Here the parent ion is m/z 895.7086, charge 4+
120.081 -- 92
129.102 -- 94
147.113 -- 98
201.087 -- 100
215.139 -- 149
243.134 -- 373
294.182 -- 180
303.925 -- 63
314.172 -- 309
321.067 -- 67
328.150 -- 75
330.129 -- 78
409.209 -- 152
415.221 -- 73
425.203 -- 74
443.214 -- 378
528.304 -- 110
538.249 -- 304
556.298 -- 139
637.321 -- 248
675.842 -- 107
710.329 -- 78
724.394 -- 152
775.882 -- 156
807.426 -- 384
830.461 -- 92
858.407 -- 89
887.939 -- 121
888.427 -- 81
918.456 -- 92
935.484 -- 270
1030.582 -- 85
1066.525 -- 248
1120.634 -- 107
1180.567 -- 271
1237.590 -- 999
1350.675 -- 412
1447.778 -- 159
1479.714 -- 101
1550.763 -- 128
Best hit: C(+57.02)C(+57.02)LASASAVKFPEAVQAAGLTPETPAEILALEHK
Assignment confidence: tentative
Lower-ranked matches: none found
Peak annotations: [(1447.778, "y13"), (724.394, "y13++"), (1120.634, "y10"), (147.113, "y1"), (129.102, "y1-H2O"), (120.081, "F immonium"), (321.067, "b2")]

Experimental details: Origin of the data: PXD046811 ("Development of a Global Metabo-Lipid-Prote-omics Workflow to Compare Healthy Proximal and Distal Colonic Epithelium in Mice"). The sample comes from Mus musculus. The sample: genotype: wild type; health: healthy. The peptides result from digestion with trypsin. The measurements used Q Exactive HF-X as the mass spectrometer and HCD for fragmentation.